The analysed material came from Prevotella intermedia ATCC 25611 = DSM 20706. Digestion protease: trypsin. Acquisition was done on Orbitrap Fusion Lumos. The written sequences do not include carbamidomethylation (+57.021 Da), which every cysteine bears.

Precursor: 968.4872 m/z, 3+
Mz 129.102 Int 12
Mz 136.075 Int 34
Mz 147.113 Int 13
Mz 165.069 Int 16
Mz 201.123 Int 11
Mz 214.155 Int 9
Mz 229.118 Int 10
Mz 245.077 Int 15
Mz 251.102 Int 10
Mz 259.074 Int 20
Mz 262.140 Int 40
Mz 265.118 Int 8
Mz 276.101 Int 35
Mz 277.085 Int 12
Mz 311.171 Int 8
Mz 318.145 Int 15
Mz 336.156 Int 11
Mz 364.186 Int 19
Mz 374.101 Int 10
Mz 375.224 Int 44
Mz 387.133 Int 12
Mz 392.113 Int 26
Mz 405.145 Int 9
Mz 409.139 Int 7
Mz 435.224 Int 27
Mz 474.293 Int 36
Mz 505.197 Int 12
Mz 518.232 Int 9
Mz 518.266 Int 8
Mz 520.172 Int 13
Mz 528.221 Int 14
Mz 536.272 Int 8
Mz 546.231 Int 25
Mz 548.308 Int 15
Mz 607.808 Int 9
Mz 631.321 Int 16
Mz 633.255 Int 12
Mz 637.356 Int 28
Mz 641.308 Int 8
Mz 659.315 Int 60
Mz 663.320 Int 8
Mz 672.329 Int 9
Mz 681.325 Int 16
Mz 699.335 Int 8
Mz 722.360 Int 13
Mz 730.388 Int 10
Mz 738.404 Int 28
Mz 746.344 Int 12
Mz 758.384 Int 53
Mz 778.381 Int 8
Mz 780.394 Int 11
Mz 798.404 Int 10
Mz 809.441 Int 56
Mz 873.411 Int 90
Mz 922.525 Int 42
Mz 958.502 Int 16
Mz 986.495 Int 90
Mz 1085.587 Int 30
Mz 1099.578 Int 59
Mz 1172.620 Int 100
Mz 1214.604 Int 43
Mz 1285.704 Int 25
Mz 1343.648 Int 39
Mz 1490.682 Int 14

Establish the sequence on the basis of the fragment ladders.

Precursor at m/z 968.4872 and 3+, hence neutral mass 2902.440 Da.

Reading from the C-terminal end, the y series starts at water plus a proton (19.018):
y1 147.113: +128.095 = K
y2 262.140: +115.027 = D
y3 375.224: +113.084 = L/I
y4 474.293: +99.069 = V
y5 637.356: +163.063 = Y
y6 738.404: +101.048 = T
y7 809.441: +71.037 = A
y8 922.525: +113.084 = L/I
y9 1085.587: +163.062 = Y
y10 1172.620: +87.033 = S
y11 1285.704: +113.084 = L/I
From the final y ion to the whole peptide (MH+): 1617.74 = an unassigned stretch

b ladder from the N-terminus, baseline proton = 1.007:
b(n) 546.231: +545.224 = an unassigned stretch
b(n) 659.315: +113.084 = L/I
b(n) 758.384: +99.069 = V
b(n) 873.411: +115.027 = D
b(n) 986.495: +113.084 = L/I
b(n) 1099.578: +113.083 = L/I
b(n) 1214.604: +115.026 = D
b(n) 1343.648: +129.044 = E
b(n) 1490.682: +147.034 = M(+15.99)

The complement of y 1285.704 lies 128.07 from b 1490.682: Q

What the steps support is [545.224 Da]LVDLLDEM(ox)QLSYLATYVLDK; they leave the rest open. Leu and Ile weigh the same, so both are written L.

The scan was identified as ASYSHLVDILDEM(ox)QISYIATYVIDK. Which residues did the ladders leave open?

545.224: ASYSH, 545.223 by calculation
Its calculated mass is 2902.431 Da, and the precursor gives 2902.440.

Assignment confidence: 0.99
Interpreted peaks: 147.113: y1 | 262.140: y2 | 375.224: y3 | 474.293: y4 | 637.356: y5 | 738.404: y6 | 809.441: y7 | 922.525: y8 | 1085.587: y9 | 1172.620: y10 | 1285.704: y11 | 546.231: b5 | 659.315: b6 | 758.384: b7 | 873.411: b8 | 986.495: b9 | 1099.578: b10 | 1214.604: b11 | 607.808: b11^2 | 1343.648: b12 | 672.329: b12^2 | 1490.682: b13 | 129.102: y1-H2O | 528.221: b5-H2O | 641.308: b6-H2O | 663.320: b12-H2O^2 | 518.232: a5 | 631.321: a6 | 730.388: a7 | 958.502: a9 | 201.123: int IS | 229.118: int DI | 245.077: int DE | 251.102: int SY | 259.074: int EM(ox)-H2O | 265.118: int TY | 276.101: int M(ox)Q | 277.085: int EM(ox) | 318.145: int ATY-H2O | 336.156: int ATY | 364.186: int ISY | 374.101: int DEM(ox)-H2O | 387.133: int EM(ox)Q-H2O | 392.113: int DEM(ox) | 405.145: int EM(ox)Q | 435.224: int SYIA | 505.197: int LDEM(ox) | 520.172: int DEM(ox)Q | 136.075: immonium Y